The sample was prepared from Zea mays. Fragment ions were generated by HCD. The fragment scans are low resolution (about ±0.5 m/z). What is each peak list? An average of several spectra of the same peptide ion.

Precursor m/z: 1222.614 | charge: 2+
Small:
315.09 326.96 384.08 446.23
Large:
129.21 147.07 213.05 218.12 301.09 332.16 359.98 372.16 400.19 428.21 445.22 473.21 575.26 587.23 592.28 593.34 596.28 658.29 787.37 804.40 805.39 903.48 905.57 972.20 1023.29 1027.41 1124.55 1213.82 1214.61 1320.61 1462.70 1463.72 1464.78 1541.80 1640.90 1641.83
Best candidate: VSNVTIW[Oxidation]GNHSTTQVPDFLNAK, probability 0.98
PTMs: oxidation on W7 | Formula: C108H166N30O35 | Intensity explained: 72% | Bonds covered: 10 of 21 | Order not fixed by the main ion series: V1-N3, T5-H10, S11-Q14, P16-D17
Ions assigned:
y1	147.07
y2	218.12
y3	332.16
y4	445.22
y5	592.28
y7	804.40
y8	903.48
y12	1320.61
y18²⁺	1023.29
b3	301.09
b4	400.19
b10	1124.55
b14	1541.80
b15	1640.90
y3-NH3	315.09
y4-NH3	428.21
y5-NH3	575.26
y7-NH3	787.37
b6-H2O	596.28
a4	372.16
a5	473.21
prec-H2O²⁺	1213.82
y5 M+1	593.34
y7 M+1	805.39
b15 M+1	1641.83